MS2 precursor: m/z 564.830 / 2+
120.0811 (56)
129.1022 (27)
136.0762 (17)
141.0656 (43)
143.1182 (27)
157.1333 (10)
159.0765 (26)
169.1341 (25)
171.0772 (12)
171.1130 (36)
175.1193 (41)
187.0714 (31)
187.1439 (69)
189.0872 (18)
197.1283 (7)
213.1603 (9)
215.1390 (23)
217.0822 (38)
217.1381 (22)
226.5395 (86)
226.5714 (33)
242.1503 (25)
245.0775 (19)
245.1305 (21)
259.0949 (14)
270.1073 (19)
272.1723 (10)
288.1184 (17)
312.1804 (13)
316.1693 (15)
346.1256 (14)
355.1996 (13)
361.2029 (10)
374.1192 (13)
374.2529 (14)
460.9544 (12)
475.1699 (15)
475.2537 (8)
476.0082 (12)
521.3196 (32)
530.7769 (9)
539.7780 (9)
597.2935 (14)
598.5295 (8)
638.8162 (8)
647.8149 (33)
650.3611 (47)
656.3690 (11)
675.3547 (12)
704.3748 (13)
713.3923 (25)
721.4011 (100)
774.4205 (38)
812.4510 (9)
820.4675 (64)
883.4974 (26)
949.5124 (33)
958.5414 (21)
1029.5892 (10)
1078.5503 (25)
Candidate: VAAIVQQFPR
P(correct): 99%
Calculated mass: 1127.6451 Da; Intensity explained: 19%; From protein: ARM repeat-containing protein (FOMPIDRAFT_148769, S8FBW6); Neutral mass: 1127.645 Da; Order not fixed by the main ion series: Q6-F8
Peak labels: F immonium (120.0811), y1 (175.1193), y6 (774.4205), b2 (171.1130), a2 (143.1182), b3 (242.1503), y8 (958.5414), y5 (675.3547), y2 (272.1723), y9 (1029.5892)
Probable co-eluting peptide: ADTLTDEEVAEFKAR [z=3] - b2 (187.0714), b3 (288.1184), y3 (374.2529), y4 (521.3196), y5 (650.3611), y6 (721.4011), y7 (820.4675), y8 (949.5124), y9 (1078.5503)

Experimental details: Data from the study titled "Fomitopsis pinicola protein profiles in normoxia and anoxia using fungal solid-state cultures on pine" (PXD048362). The sample was taken from Fomitopsis pinicola. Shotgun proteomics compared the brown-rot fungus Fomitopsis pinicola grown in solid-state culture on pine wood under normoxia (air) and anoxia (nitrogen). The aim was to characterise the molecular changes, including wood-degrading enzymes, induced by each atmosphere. The digest was prepared with trypsin. Note that the instrument was Orbitrap Exploris 480.